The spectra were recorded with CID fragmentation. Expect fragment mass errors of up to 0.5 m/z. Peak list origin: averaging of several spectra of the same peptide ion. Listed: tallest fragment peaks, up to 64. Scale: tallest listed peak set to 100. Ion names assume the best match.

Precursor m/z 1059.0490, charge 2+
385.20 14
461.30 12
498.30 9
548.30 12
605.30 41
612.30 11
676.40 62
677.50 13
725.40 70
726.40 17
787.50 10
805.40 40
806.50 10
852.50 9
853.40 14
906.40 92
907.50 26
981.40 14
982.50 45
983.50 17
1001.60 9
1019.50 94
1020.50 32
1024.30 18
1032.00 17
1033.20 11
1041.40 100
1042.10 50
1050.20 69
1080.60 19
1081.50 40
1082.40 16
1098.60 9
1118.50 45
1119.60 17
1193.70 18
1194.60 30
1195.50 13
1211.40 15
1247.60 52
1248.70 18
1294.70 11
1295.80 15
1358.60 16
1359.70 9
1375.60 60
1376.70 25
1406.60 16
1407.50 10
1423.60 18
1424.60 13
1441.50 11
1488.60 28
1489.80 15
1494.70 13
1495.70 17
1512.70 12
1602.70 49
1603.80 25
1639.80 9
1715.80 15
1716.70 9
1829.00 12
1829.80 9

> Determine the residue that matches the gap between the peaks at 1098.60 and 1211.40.
For a gap of 112.80, the match is leucine or isoleucine (L/I), with residue mass 113.08.

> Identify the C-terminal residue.
Lysine (K).

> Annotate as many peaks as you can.
461.30 [y4]; 548.30 [y5 +S]; 605.30 [y6 +G]; 676.40 [y7 +A]; 805.40 [y8 +E]; 906.40 [y9 +T]; 1019.50 [y10 +L]; 1118.50 [y11 +V]; 1247.60 [y12 +E]; 1375.60 [y13 +Q]; 1488.60 [y14 +L]; 1602.70 [y15 +N]; 1715.80 [y16 +L]; 1829.00 [y17 +L]; 1098.60 [b9]; 1211.40 [b10 +L]; 1441.50 [b12 +TE]; 1512.70 [b13 +A]; 1358.60 [y13-NH3]; 385.20 [b3-NH3]; 498.30 [b4-NH3]; 612.30 [b5-NH3]; 725.40 [b6-NH3]; 852.50 [b7-H2O]; 853.40 [b7-NH3]; 981.40 [b8-H2O]; 982.50 [b8-NH3]; 1080.60 [b9-H2O]; 1081.50 [b9-NH3]; 1193.70 [b10-H2O]; 1194.60 [b10-NH3]; 1294.70 [b11-H2O]; 1423.60 [b12-H2O]; 1494.70 [b13-H2O]; 1495.70 [b13-NH3]; 1639.80 [b15-NH3]; 1050.20 [parent-H2O++]; 677.50 [y7 isotope]; 726.40 [b6-NH3 isotope]; 806.50 [y8 isotope]; 907.50 [y9 isotope]; 983.50 [b8-NH3 isotope]; 1020.50 [y10 isotope]; 1082.40 [b9-NH3 isotope]; 1119.60 [y11 isotope]; 1195.50 [b10-NH3 isotope]; 1248.70 [y12 isotope]; 1359.70 [y13-NH3 isotope]; 1376.70 [y13 isotope]; 1424.60 [b12-H2O isotope]; 1603.80 [y15 isotope]; 1716.70 [y16 isotope]; 1829.80 [y17 isotope]

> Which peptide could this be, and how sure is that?
QC(+57.02)LLNLQEVLTEAGSSLNK
Confidence: 0.99
Also possible: none found

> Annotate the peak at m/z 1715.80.
m/z 1715.80 is labelled y16, which refers to the last 16 residues (LNLQEVLTEAGSSLNK), charge 1+.